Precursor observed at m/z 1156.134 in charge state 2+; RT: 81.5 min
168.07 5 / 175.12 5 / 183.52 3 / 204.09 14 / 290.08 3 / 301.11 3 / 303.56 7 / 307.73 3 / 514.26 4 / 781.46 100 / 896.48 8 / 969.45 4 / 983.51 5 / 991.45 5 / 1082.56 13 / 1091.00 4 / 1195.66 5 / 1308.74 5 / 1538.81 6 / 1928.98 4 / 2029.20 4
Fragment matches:
mz,ion
175.12,y1
781.46,y7
896.48,y8
1082.56,y9
1195.66,y10
1308.74,y11
1538.81,y13
1928.98,y17
Hits:
- VIGLTTSTTELIWDPPVLAER [90%]
Modifications: none | Calculated mass: 2310.2471 Da | Intensity explained: 69% | Bond coverage: 8 of 20 | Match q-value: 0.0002 | Species: Bos taurus | Stretches of unproven order: V1-L4, T5-T8, T9-E10, P15-E20

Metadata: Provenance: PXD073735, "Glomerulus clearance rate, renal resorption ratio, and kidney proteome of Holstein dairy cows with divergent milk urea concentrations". The material is from Bos taurus. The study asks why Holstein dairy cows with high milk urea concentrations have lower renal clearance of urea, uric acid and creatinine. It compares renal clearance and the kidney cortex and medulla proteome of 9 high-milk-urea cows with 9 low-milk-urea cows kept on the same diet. Sample details: strain: German Holstein; material: kidney cortex and medulla; medium: total mixed ration, 15% crude protein. Proteins were proteolysed with trypsin. The peptides were measured on Q Exactive HF.